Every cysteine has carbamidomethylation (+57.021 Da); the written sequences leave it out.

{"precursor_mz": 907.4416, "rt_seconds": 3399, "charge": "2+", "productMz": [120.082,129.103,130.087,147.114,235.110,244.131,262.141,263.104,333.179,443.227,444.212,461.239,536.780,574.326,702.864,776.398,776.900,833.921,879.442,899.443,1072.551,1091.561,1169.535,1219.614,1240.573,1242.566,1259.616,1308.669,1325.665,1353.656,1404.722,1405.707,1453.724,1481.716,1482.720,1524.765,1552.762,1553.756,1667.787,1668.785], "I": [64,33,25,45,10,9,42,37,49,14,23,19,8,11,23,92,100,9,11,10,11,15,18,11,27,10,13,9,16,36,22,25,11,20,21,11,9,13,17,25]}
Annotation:
mz,ion
776.900,y13++ 13C
776.398,y13++
120.082,F immonium
333.179,y3
147.114,y1
262.141,y2
263.104,b2
1353.656,b11
129.103,y1-H2O
1240.573,b10
130.087,y1-NH3
1668.785,b14 13C
702.864,y12++
444.212,y4-NH3
1404.722,y12
1482.720,b12 13C
1481.716,b12
461.239,y4
1169.535,b9
1667.787,b14
1325.665,a11
443.227,y4-H2O
1553.756,b13 13C
574.326,y5
1524.765,a13
1453.724,a12
235.110,a2
1552.762,b13
244.131,y2-H2O
Best match: FDFPFTREEALQADK [99%]
Elemental formula: C83H120N20O26; Backbone bonds with an ion: 8 of 14; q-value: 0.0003; Measured neutral mass: 1812.869 Da; Residues whose order the peaks leave open: F1-D2, P4-E9

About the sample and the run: The proteins had been digested by trypsin. Which instrument and fragmentation? Orbitrap Exploris 480 and HCD.